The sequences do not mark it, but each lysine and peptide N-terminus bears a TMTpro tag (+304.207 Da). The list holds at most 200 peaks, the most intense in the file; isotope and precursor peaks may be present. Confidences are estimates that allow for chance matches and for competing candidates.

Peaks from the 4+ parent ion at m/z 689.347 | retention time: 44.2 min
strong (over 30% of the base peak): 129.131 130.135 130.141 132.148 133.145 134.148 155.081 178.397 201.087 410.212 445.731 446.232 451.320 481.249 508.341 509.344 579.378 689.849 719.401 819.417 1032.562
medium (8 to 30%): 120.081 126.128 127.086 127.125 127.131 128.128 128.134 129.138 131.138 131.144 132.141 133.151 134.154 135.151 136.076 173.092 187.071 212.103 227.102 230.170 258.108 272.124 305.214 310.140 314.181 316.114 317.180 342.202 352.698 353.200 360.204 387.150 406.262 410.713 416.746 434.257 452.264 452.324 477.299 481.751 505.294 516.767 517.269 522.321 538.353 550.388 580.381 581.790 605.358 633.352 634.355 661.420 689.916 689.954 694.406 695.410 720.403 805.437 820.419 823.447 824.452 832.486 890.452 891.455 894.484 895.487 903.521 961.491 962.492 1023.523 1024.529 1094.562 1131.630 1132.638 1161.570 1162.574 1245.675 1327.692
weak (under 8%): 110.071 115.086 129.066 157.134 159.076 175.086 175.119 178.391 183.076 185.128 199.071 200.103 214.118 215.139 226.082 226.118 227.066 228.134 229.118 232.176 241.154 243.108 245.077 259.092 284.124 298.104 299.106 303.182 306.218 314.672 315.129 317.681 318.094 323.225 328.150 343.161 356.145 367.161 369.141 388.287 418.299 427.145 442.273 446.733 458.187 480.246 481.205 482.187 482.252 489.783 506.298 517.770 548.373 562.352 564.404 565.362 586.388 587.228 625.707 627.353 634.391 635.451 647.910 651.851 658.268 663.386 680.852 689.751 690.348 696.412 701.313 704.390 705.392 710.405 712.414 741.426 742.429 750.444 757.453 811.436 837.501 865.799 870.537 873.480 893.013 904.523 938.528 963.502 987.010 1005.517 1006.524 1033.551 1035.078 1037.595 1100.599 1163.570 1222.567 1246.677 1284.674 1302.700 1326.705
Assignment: EAQADAAAEIAEDAAEAEDAGK (confidence 99%)
Molecular formula: C102[13C]14H186N26[15N]4O46
Monoisotopic mass: 2753.3489 Da
Intensity explained: 49%
Bond coverage: 16 of 21
Protein match: Suppressor protein STM1 (STM1, P39015)
Fragment assignments: 126.128 reporter ion, 127.125 reporter ion, 127.131 reporter ion, 128.128 reporter ion, 128.134 reporter ion, 129.131 reporter ion, 129.138 reporter ion, 130.135 reporter ion, 130.141 reporter ion, 131.138 reporter ion, 131.144 reporter ion, 132.141 reporter ion, 132.148 reporter ion, 133.145 reporter ion, 133.151 reporter ion, 134.148 reporter ion, 134.154 reporter ion, 135.151 reporter ion, 214.118 internal AAA, 258.108 internal ADA, 272.124 internal AAE, 298.104 internal AED-H2O, 305.214 tag ion, 306.218 tag ion isotope, 315.129 internal QAD, 316.114 internal AED, 343.161 internal AAAE, 387.150 internal AEDA, 406.262 a1, 434.257 b1, 451.320 y1, 452.324 y1 isotope, 477.299 a2, 505.294 b2, 506.298 b2 isotope, 508.341 y2, 509.344 y2 isotope, 562.352 y3-NH3, 579.378 y3, 580.381 y3 isotope, 605.358 a3, 633.352 b3, 634.355 b3 isotope, 694.406 y4, 695.410 y4 isotope, 696.412 y4 2nd isotope, 704.390 b4, 705.392 b4 isotope, 805.437 y5-H2O, 819.417 b5, 820.419 b5 isotope, 823.447 y5, 824.452 y5 isotope, 890.452 b6, 891.455 b6 isotope, 894.484 y6, 895.487 y6 isotope, 961.491 b7, 962.492 b7 isotope, 963.502 b7 2nd isotope, 1005.517 y7-H2O, 1006.524 y7-H2O isotope, 1023.523 y7, 1094.562 y8, 1161.570 b9, 1162.574 b9 isotope, 1163.570 b9 2nd isotope, 1327.692 b11-H2O

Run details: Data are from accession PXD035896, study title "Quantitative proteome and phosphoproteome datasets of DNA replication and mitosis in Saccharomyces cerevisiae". Sample organism: Saccharomyces cerevisiae. Experimental condition: strain: W303; material: cells; genotype: wild type; medium: YEPD (yeast extract, peptone, glucose); method: TMT isobaric labelling. The enzyme used for digestion was trypsin. Frag. method: HCD.